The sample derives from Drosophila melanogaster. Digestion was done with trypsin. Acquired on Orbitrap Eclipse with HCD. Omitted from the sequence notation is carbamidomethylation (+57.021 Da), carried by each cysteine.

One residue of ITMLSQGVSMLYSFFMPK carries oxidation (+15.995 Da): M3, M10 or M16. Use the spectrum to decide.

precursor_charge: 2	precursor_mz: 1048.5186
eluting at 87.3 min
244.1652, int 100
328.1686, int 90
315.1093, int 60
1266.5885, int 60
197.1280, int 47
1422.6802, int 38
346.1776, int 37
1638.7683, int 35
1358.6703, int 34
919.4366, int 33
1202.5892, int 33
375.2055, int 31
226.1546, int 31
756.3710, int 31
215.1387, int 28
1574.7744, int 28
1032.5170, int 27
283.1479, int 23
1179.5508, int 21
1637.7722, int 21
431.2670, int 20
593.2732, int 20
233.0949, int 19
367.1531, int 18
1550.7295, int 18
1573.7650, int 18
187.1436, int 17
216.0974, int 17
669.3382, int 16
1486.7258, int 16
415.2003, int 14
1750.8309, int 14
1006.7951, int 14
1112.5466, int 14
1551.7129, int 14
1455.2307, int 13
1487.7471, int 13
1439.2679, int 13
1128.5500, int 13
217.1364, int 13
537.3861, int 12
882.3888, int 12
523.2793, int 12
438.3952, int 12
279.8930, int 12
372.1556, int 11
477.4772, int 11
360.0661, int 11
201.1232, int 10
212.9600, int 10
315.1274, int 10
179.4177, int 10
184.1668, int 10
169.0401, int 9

Fits M10, not M16: y3 at 375.2055, y6 at 756.3710 and y7 at 919.4366. Take b3 at 346.1776, y10 at 1266.5885 and y12 at 1422.6802: this evidence fits M10 and not M3. It sits on M10: ITMLSQGVSM[Oxidation]LYSFFMPK.

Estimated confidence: very high
Peaks accounted for: 244.1652 = y2, 375.2055 = y3, 669.3382 = y5, 756.3710 = y6, 919.4366 = y7, 1032.5170 = y8, 1179.5508 = y9, 1266.5885 = y10, 1422.6802 = y12, 1550.7295 = y13, 1637.7722 = y14, 1750.8309 = y15, 215.1387 = b2, 346.1776 = b3, 1574.7744 = b14, 226.1546 = y2-H2O, 1202.5892 = y10-CH4SO, 1358.6703 = y12-CH4SO, 1573.7650 = y14-CH4SO, 197.1280 = b2-H2O, 328.1686 = b3-H2O, 187.1436 = a2, 201.1232 = internal LS, 216.0974 = internal SQ, 233.0949 = internal TM, 1638.7683 = y14 isotope